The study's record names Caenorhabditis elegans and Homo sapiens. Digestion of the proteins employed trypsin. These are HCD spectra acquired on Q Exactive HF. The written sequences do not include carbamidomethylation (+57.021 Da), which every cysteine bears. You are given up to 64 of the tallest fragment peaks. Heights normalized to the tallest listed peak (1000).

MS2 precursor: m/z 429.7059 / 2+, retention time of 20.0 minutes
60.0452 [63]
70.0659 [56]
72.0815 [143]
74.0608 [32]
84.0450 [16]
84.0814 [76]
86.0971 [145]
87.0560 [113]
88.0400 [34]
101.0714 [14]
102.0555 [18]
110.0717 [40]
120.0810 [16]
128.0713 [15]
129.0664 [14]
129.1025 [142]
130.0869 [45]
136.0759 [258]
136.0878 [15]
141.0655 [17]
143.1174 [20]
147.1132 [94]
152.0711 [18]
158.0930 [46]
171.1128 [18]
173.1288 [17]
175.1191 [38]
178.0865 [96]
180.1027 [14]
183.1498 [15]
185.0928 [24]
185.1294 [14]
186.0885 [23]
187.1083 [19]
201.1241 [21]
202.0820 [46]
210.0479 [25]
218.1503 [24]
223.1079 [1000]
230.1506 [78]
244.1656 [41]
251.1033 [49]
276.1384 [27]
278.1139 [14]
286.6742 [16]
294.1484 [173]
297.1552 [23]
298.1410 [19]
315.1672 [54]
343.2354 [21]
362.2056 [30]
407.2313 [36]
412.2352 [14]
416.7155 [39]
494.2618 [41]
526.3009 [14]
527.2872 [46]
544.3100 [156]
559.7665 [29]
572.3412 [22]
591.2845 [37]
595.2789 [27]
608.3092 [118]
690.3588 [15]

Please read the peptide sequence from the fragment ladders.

A precursor at m/z 429.7059 with charge 2+ means a neutral mass of 857.397 Da.

y ions read from the C-terminal end; the starting point is water plus a proton (19.018):
y1 147.1132: +128.0954 = K
y2 294.1484: +147.0352 = M(+15.99)
y3 407.2313: +113.0829 = L/I
y4 494.2618: +87.0305 = S
y5 608.3092: +114.0474 = N
Delta (MH+ - last y): 250.10 = possibly S + Y

Partial sequence: <250.10>NSLM(+15.99)K. L is written for L/I.

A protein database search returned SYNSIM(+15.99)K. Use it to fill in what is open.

250.10 Da is SY, whose residues add up to 250.095.
The whole peptide comes to 857.395 Da, against 857.397 measured.

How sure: very strong, 99%
Peaks accounted for: y1+ +K = 147.11, y2+ +M(+15.99) = 294.15, y3+ +I = 407.23, y4+ +S = 494.26, y5+ +N = 608.31, b2+ +SY = 251.10, y1-H2O+ = 129.10, y1-NH3+ = 130.09, y2-CH4SO+ = 230.15, y2-H2O+ = 276.14, y3-CH4SO+ = 343.24, y5-CH4SO+ = 544.31, y5-NH3+ = 591.28, a1+ = 60.05, a2+ = 223.11, int(SI-CO) = 173.13, int(SI) = 201.12, int(NS) = 202.08, int(YN) = 278.11, int(NSI-H2O) = 297.16, int(NSI) = 315.17, immonium K-NH3 = 84.08, immonium L/I = 86.10, immonium N = 87.06, immonium Y = 136.08